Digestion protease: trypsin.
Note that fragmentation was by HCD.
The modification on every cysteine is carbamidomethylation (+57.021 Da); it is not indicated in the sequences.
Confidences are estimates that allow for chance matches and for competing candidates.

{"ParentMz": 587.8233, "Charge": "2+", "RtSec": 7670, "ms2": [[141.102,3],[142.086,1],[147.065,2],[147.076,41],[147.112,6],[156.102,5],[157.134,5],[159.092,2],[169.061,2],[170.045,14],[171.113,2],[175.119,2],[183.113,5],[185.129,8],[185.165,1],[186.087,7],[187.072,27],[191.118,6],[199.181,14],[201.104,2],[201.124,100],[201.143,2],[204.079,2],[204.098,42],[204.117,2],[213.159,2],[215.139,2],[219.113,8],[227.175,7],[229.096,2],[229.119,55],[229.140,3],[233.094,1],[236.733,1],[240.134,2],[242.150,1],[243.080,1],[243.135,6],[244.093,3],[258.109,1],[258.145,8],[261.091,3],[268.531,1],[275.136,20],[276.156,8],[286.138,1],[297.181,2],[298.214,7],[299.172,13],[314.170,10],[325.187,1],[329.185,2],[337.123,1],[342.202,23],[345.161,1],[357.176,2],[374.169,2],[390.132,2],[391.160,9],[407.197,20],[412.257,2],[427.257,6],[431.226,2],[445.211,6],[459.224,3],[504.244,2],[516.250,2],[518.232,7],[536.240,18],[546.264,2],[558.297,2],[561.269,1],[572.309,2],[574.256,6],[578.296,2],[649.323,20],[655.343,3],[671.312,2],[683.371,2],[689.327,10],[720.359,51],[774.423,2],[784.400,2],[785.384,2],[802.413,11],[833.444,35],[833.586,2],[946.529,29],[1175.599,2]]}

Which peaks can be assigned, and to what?
147.112 = y1; 157.134 = int. LA-28; 185.129 = int. LA; 199.181 = int. IL-28; 201.124 = a2; 215.139 = int. IE-28; 227.175 = int. IL; 229.119 = b2; 233.094 = int. EM-28; 243.080 = int. EM-18; 243.135 = int. IE; 258.145 = y2-18; 261.091 = int. EM; 276.156 = y2; 298.214 = int. LLA; 314.170 = int. AIE; 342.202 = b3; 390.132 = int. EME; 407.197 = y3; 427.257 = int. LAIE; 445.211 = int. AIEM; 518.232 = y4-18; 536.240 = y4; 649.323 = y5; 720.359 = y6; 833.444 = y7; 946.529 = y8

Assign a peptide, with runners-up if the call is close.
DILLAIEMEK (0.99)

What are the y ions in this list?
y1, y2, y3, y4, y5, y6, y7 and y8.

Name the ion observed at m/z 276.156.
The peak at m/z 276.156 is the ion y2, which here means the last 2 residues (EK), charge 1+.

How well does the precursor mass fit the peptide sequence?
The calculated m/z is 587.8230, so the error is +0.5 ppm.

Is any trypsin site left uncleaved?
Zero.